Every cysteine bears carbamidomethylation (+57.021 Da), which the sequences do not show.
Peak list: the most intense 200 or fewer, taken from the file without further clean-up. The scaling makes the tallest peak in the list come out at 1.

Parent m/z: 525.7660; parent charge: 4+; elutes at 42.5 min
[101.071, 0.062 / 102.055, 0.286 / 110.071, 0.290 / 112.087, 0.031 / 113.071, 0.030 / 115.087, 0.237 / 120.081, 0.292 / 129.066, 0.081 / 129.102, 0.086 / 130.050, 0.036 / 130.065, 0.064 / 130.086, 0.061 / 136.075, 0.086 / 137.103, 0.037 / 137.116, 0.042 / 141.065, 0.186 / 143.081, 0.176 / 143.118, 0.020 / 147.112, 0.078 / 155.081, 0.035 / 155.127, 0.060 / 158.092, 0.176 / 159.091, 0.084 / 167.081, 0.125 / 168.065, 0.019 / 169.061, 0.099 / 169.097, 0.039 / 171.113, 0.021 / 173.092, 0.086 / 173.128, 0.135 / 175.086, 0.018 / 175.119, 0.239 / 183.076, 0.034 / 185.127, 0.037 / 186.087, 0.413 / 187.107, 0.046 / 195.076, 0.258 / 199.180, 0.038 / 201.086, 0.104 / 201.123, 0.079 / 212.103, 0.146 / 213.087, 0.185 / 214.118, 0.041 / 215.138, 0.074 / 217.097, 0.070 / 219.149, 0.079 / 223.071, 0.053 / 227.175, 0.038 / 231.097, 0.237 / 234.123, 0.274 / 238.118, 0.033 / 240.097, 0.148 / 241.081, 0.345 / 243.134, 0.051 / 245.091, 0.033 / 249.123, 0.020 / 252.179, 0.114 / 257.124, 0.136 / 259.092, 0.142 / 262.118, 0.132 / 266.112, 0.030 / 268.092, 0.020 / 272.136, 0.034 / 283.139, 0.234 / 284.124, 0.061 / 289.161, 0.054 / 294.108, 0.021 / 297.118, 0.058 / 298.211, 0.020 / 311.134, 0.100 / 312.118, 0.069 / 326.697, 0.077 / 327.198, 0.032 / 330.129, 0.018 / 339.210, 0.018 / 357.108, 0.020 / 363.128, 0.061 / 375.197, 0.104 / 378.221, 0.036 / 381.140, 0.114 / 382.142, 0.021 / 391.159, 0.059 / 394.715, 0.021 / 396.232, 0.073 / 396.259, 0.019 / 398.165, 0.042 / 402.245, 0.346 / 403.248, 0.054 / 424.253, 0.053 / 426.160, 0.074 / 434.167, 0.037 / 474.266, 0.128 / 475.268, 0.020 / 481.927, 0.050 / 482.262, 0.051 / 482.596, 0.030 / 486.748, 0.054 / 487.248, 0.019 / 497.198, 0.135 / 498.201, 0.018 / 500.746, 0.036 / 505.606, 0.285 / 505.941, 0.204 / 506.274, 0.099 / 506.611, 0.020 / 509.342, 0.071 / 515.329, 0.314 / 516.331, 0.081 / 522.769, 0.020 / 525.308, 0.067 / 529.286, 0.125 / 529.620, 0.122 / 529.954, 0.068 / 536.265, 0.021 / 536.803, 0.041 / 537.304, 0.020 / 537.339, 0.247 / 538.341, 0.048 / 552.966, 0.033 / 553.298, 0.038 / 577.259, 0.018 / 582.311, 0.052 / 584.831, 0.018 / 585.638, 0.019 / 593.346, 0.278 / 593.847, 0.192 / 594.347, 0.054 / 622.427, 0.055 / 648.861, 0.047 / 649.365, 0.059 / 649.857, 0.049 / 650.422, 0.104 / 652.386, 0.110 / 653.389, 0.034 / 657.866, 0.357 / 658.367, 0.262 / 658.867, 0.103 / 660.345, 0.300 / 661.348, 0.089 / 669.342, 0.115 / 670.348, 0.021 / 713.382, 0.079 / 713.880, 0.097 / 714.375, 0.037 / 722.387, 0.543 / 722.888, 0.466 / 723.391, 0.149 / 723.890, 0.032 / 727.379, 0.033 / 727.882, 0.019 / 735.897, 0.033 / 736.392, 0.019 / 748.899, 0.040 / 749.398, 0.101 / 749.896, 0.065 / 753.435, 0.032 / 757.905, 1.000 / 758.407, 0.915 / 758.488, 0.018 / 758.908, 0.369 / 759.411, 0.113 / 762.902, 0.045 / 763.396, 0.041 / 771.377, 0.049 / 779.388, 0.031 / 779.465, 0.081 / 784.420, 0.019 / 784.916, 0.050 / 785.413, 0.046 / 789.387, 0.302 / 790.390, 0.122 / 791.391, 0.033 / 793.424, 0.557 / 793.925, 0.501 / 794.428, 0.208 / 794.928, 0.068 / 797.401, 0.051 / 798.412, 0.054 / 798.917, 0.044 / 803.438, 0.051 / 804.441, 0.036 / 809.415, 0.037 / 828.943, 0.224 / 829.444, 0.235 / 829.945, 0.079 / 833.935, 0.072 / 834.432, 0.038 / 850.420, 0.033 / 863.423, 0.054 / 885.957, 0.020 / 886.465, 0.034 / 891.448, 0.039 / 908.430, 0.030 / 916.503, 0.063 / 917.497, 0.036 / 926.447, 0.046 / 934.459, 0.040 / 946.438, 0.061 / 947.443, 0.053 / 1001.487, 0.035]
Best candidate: EEANAAAEEIRYTHILNR
P(correct): 99%
Precursor error: -2.2 ppm; Explained intensity: 63%; Bond coverage: 16 of 17; Protein: tRNA pseudouridine(38/39) synthase (PUS3, Q9BZE2); Position in protein: 149-166
Peak annotations: 102.055 -> a1, 110.071 -> imm(H), 112.087 -> imm(R-NH3), 115.087 -> int AA-CO, 136.075 -> imm(Y), 143.081 -> int AA, 158.092 -> y1-NH3, 173.092 -> int EA-CO, 175.119 -> y1, 183.076 -> int EA-H2O, 186.087 -> int AN, 199.180 -> int IL-CO, 201.086 -> int EA, 214.118 -> int AAA, 215.138 -> int EI-CO, 227.175 -> int IL, 231.097 -> a2, 241.081 -> b2-H2O, 243.134 -> int EI, 257.124 -> int ANA, 259.092 -> b2, 272.136 -> y2-NH3, 289.161 -> y2, 312.118 -> b3-H2O, 326.697 -> y5++, 327.198 -> y5++ iso1, 330.129 -> b3, 402.245 -> y3, 403.248 -> y3 iso1, 426.160 -> b4-H2O, 481.927 -> y11+++, 482.262 -> y11+++ iso1, 482.596 -> y11+++ iso2, 497.198 -> b5-H2O, 498.201 -> b5-H2O iso1, 505.606 -> y12+++, 505.941 -> y12+++ iso1, 506.274 -> y12+++ iso2, 506.611 -> y12+++ iso3, 515.329 -> y4, 516.331 -> y4 iso1, 529.286 -> y13+++, 529.620 -> y13+++ iso1, 529.954 -> y13+++ iso2, 536.803 -> y8++, 537.304 -> y8++ iso1, 552.966 -> y14+++, 553.298 -> y14+++ iso1, 584.831 -> y9-NH3++, 593.346 -> y9++, 593.847 -> y9++ iso1, 594.347 -> y9++ iso2, 648.861 -> y10-H2O++, 649.365 -> y10-H2O++ iso1, 652.386 -> y5, 653.389 -> y5 iso1, 657.866 -> y10++, 658.367 -> y10++ iso1, 658.867 -> y10++ iso2, 713.382 -> y11-H2O++, 713.880 -> y11-NH3++, 714.375 -> y11-NH3++ iso1, 722.387 -> y11++, 722.888 -> y11++ iso1, 723.391 -> y11++ iso2, 723.890 -> y11++ iso3, 748.899 -> y12-H2O++, 749.398 -> y12-NH3++, 749.896 -> y12-NH3++ iso1, 753.435 -> y6, 757.905 -> y12++, 758.407 -> y12++ iso1, 758.908 -> y12++ iso2, 759.411 -> y12++ iso3, 784.420 -> y13-H2O++, 784.916 -> y13-NH3++, 785.413 -> y13-NH3++ iso1, 793.424 -> y13++, 793.925 -> y13++ iso1, 794.428 -> y13++ iso2, 794.928 -> y13++ iso3, 828.943 -> y14++, 829.444 -> y14++ iso1, 829.945 -> y14++ iso2, 885.957 -> y15++, 886.465 -> y15++ iso1, 916.503 -> y7

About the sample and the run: In terms of species, the sample is from Homo sapiens. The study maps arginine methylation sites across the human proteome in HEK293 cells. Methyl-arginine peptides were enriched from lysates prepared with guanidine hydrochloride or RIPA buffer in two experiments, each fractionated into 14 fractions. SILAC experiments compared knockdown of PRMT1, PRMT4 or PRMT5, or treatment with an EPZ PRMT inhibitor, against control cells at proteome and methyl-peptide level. The sample: strain: HEK293; material: cells; extract: total proteome; method: SILAC labelling; fraction: 03. The proteins had been digested by trypsin. Peptides were fragmented with HCD.